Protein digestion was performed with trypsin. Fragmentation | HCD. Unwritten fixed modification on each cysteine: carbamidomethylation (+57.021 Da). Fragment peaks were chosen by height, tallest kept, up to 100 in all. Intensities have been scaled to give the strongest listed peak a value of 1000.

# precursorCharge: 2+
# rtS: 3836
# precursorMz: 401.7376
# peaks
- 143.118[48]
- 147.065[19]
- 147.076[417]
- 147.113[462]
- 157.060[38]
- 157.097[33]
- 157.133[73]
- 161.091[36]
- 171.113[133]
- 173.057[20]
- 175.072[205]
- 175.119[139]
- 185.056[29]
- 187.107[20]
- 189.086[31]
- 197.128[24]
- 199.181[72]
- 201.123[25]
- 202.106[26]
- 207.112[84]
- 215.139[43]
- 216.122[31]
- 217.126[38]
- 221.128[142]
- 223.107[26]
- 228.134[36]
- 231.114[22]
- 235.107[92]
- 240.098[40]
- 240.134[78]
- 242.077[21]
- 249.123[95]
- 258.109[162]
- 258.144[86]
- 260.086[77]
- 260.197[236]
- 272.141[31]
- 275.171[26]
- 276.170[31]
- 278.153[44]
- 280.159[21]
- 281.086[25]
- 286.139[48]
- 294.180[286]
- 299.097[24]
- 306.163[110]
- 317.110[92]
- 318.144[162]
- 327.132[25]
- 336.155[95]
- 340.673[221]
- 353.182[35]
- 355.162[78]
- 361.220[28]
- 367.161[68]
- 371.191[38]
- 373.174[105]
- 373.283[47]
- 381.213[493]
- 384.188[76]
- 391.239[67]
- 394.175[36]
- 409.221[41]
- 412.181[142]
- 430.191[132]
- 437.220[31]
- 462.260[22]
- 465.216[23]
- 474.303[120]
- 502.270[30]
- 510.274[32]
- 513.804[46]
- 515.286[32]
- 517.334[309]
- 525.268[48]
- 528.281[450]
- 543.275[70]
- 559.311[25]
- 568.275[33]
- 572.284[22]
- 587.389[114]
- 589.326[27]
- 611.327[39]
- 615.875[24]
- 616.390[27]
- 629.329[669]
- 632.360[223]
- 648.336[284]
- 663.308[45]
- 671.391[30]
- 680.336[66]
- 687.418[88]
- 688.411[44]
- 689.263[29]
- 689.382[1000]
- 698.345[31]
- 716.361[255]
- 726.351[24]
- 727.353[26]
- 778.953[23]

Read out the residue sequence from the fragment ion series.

The precursor is at m/z 401.7376, its charge is 2+, and its neutral mass is 801.461 Da.

y ions: C-terminus first, starting mass water plus a proton (19.018):
y1 147.113: +128.095 = K
y2 260.197: +113.084 = L/I
y3 373.283: +113.086 = L/I
y5 517.334: +144.051 = perhaps G + S (order unknown)
y6 632.360: +115.026 = D
y7 689.382: +57.022 = G
Final y -> MH+: 113.09 = L/I

The b-ion series, read from the N-terminus, with a start of 1.007 (one proton):
b2 171.113: +170.106 = perhaps A + V, or G + L/I (order unknown)
b3 286.139: +115.026 = D
b5 430.191: +144.052 = perhaps G + S (order unknown)
b6 543.275: +113.084 = L/I
The last b ion falls 241.18 short of MH+ minus water, which corresponds to perhaps K + L/I (order unknown)

These steps get as far as LGD[144.052 Da]LLK, leaving the gaps open. Mass does not tell L from I, so L stands for either.

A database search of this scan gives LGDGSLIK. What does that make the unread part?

GS accounts for the 144.052 gap (calc. 144.053).
The whole peptide comes to 801.460 Da, against 801.461 measured.

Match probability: 0.99
Peak identities: 689.382: y7, 147.113: y1, 517.334: y5, 260.197: y2, 632.360: y6, 412.181: b5-H2O, 171.113: b2, 430.191: b5, 373.174: internal DGSL, 317.110: internal GDGS, 258.144: a3, 260.086: internal DGS, 543.275: b6, 286.139: b3, 143.118: a2, 525.268: b6-H2O, 373.283: y3, 242.077: internal DGS-H2O